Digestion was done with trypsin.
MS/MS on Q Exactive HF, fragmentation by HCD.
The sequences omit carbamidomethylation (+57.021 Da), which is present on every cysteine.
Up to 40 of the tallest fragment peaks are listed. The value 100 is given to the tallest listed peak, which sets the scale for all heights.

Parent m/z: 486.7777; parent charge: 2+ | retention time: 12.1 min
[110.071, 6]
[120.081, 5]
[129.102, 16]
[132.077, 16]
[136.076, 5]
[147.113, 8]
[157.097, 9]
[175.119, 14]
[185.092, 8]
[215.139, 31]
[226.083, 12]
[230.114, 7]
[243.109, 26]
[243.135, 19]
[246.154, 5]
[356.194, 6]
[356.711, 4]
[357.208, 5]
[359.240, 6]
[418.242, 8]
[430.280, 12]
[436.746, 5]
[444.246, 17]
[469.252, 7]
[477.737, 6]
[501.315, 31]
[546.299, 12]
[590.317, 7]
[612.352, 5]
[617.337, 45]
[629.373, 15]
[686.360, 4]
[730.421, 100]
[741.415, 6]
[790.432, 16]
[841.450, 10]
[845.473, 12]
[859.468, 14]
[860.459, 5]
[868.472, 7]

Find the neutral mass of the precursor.
971.541 Da, obtained as 2 × (m/z − 1.00728).

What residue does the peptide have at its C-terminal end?
The residue is arginine (R).

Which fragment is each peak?
730.421 y7 | 501.315 y5 | 215.139 a2 | 243.135 b2 | 629.373 y6 | 175.119 y1 | 859.468 y8 | 430.280 y4 | 841.450 y8-H2O | 230.114 internal TQ | 359.240 y3 | 612.352 y6-NH3 | 246.154 y2 | 356.711 y7-H2O++

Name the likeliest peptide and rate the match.
LETQAALAR, probability 0.99